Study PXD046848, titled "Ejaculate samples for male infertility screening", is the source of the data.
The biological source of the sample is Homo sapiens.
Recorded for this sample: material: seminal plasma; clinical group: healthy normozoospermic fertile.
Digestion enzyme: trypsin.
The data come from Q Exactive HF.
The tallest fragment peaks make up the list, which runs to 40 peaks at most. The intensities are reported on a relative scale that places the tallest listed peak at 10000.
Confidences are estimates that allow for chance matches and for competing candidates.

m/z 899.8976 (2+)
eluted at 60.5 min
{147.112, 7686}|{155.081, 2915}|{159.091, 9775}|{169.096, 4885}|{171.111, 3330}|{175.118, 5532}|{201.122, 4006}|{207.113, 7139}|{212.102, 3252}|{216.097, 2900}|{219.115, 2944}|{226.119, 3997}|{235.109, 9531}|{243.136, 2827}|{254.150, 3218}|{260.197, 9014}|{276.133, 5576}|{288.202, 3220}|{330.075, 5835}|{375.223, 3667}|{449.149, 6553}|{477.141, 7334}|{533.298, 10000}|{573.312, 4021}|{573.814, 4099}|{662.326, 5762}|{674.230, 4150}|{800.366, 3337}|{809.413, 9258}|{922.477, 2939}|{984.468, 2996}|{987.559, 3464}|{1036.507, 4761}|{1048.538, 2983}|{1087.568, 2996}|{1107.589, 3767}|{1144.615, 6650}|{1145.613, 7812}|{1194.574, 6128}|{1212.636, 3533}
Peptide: C[Pyro-carbamidomethyl]ADFQSANLFEGTDLK 0.70
Measured neutral mass: 1797.781 Da
Assigned peaks: 533.298 y5, 809.413 y7, 260.197 y2, 147.112 y1, 477.141 b4, 449.149 a4, 330.075 b3, 662.326 y6, 674.230 b6-H2O, 1107.589 y10, 375.223 y3, 922.477 y8